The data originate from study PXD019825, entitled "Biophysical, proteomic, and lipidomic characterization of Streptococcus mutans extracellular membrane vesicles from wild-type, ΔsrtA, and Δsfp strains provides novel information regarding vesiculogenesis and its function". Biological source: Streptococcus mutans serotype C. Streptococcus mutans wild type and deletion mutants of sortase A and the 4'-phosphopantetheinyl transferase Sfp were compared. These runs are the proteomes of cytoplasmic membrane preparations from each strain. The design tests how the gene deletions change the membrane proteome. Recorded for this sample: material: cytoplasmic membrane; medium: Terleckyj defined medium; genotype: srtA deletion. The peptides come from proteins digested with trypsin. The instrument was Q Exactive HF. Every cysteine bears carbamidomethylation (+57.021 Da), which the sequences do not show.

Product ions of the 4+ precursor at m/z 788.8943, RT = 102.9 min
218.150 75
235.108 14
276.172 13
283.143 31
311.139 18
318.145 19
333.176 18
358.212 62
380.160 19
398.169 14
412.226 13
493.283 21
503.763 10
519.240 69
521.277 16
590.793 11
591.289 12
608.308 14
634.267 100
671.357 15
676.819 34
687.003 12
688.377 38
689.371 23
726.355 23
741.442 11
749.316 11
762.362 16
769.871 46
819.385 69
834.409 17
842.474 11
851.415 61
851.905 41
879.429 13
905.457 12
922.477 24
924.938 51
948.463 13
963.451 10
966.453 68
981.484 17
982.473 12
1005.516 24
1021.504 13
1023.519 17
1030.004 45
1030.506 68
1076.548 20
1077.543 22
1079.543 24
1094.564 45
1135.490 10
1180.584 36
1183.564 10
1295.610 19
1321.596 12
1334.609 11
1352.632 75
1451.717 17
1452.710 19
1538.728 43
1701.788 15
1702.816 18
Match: FKQVNAYATAPLFYSVGDTLFGKN[+0.9840]GEDAK
Probability: 99%
PTMs: deamidation on N24
Formula: C145H214N34O45
Calculated monoisotopic mass: 3151.5502 Da
Mass error: -0.7 ppm
Intensity explained: 78%
Cleavages seen: 21 of 28
Neutral mass: 3151.548 Da
Residues whose order the peaks leave open: F1-K2, Q3-A6, Y7-A8, G25-E26, A28-K29
Fragment annotation: [(634.27, "y6"), (218.15, "y2"), (1352.63, "y13"), (819.39, "y8"), (519.24, "y5"), (966.45, "y9"), (1030.51, "y19++ 13C"), (358.21, "internal PLF"), (924.94, "y17++"), (769.87, "y15++"), (1094.56, "b10"), (1030.00, "y19++"), (1538.73, "y15"), (688.38, "b6"), (1180.58, "y11"), (676.82, "y13++"), (283.14, "internal FY-CO"), (1079.54, "y10"), (1005.52, "b9-H2O"), (922.48, "b8"), (726.36, "y14++"), (1077.54, "b10-NH3"), (1076.55, "b10-H2O"), (1295.61, "y12"), (380.16, "internal FYS-H2O"), (333.18, "y3"), (311.14, "internal FY"), (1023.52, "b9"), (834.41, "b7-NH3"), (981.48, "y18++"), (521.28, "internal PLFY"), (762.36, "y7"), (671.36, "b6-NH3"), (1701.79, "y16"), (398.17, "internal FYS"), (235.11, "internal AY"), (608.31, "internal PLFYS"), (276.17, "b2"), (905.46, "b8-NH3"), (687.00, "y19+++"), (1334.61, "y13-H2O"), (590.79, "y11++")]